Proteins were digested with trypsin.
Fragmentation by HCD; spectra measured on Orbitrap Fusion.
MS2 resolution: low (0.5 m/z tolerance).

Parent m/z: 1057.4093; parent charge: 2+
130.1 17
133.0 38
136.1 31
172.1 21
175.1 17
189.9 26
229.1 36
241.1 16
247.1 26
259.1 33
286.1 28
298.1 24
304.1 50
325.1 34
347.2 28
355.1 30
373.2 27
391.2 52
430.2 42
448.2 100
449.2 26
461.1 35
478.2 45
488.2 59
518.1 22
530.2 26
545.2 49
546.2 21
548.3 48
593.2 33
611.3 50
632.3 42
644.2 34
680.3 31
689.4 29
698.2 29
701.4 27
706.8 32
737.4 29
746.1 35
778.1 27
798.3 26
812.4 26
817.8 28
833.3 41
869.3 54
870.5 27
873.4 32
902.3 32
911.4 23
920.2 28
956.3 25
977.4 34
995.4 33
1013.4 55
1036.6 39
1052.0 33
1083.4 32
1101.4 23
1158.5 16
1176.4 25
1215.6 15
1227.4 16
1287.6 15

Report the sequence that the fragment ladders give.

The precursor ion at m/z 1057.4093 carries charge 2+, so its neutral mass is 2112.804 Da.

y series, C-terminal residue first, counted from water plus a proton (19.018):
y(n) 133.0: +114.0 = tentatively N, or G + G
y(n) 247.1: +114.1 = tentatively N, or G + G
y(n) 304.1: +57.0 = G
y(n) 391.2: +87.1 = S
y(n) 448.2: +57.0 = G
y(n) 611.3: +163.1 = Y
y(n) 698.2: +86.9 = S
y(n) 812.4: +114.2 = tentatively N, or G + G
y(n) 869.3: +56.9 = G
y(n) 956.3: +87.0 = S
y(n) 1013.4: +57.1 = G
y(n) 1176.4: +163.0 = Y
The gap from the last y ion to the whole peptide (MH+) is 937.4, which corresponds to a gap, left open

Reading the b ions from the N-terminus, with a proton (1.007) as the start:
b(n) 172.1: +171.1 = a gap that fits G + N (order open)
b(n) 229.1: +57.0 = G
b(n) 286.1: +57.0 = G
b(n) 1101.4: +815.3 = a gap, left open
b(n) 1158.5: +57.1 = G

b 286.1 plus y 1176.4 differs from the neutral mass plus two protons by 652.3 = a gap, left open

Together the steps give <171.1>GG<652.3>YGSG<114.2>SYGSG<114.1><114.0>, with each open stretch written as its mass.

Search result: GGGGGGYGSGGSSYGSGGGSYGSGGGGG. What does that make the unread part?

171.1 Da is GGG, whose residues add up to 171.064.
652.3 Da is GYGSGGSS, whose residues add up to 652.245.
114.2 Da is GG, whose residues add up to 114.043.
114.1 Da is GG, whose residues add up to 114.043.
114.0 Da is GG, whose residues add up to 114.043.
Peptide mass: 2112.801 Da (calculated).

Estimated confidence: 0.99
Assignments: {"y2": 133.0, "Imm-Y": 136.1, "b3": 172.1, "b4": 229.1, "y4": 247.1, "b5": 286.1, "y5": 304.1, "b6-H2O": 325.1, "y6-H2O": 373.2, "y6": 391.2, "y7": 448.2, "y7 iso1": 449.2, "a7": 478.2, "b7-H2O": 488.2, "b8-H2O": 545.2, "b8-H2O iso1": 546.2, "y8": 611.3, "b9-H2O": 632.3, "b10-H2O": 689.4, "y9": 698.2, "y10-H2O": 737.4, "y11": 812.4, "b12-H2O": 833.3, "y12": 869.3, "y12 iso1": 870.5, "b13-H2O": 920.2, "y13": 956.3, "y14": 1013.4, "b14": 1101.4, "b15": 1158.5, "y15": 1176.4, "b16-H2O": 1227.4}